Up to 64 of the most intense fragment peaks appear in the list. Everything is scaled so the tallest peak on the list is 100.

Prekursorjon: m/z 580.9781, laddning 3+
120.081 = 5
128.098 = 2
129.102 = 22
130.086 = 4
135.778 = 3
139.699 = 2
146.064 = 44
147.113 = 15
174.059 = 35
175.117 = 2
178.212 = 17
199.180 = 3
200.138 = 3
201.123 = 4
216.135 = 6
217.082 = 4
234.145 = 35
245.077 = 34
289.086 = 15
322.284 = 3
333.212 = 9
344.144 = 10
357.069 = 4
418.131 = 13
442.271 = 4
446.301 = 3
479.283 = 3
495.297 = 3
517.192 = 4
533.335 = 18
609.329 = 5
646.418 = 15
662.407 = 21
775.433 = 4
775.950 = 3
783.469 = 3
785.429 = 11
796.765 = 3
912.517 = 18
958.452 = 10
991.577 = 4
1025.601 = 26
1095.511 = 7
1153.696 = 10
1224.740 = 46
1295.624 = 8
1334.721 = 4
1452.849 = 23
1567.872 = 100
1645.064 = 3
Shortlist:
* [Acetyl]-MDEVAKLEHLSLVSK (0.99)
Mods: acetylation on the N-terminus | Calculated mass: 1739.9128 Da | Share of listed intensity explained: 87% | Backbone bonds with an ion: 14 of 14
Ion assignments: 1567.872 (y14), 1224.740 (y11), 146.064 (a1), 174.059 (b1), 234.145 (y2), 245.077 (internal DE), 1025.601 (y9), 1452.849 (y13), 129.102 (y1-H2O), 662.407 (y12^2+), 912.517 (y8), 533.335 (y5), 147.113 (y1), 289.086 (b2), 646.418 (y6), 418.131 (b3), 958.452 (b8), 344.144 (internal DEV), 1153.696 (y10), 333.212 (y3), 1295.624 (b11), 1095.511 (b9), 216.135 (y2-H2O), 130.086 (y1-NH3), 517.192 (b4), 775.433 (y14-H2O^2+), 201.123 (internal LS), 217.082 (internal DE-CO), 783.469 (y7), 446.301 (y4), 200.138 (internal AK)

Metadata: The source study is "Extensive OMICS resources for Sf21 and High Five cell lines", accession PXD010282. The study's record names Spodoptera frugiperda and Trichoplusia ni. Experimental condition: strain: High Five; material: cells; extract: tryptic peptides, high pH reversed-phase prefractionated; method: MaxQuant Andromeda peak list, HCD FTMS. Cleavage enzyme: trypsin. Fragments with a clear isotope pattern were recalculated as singly charged ions.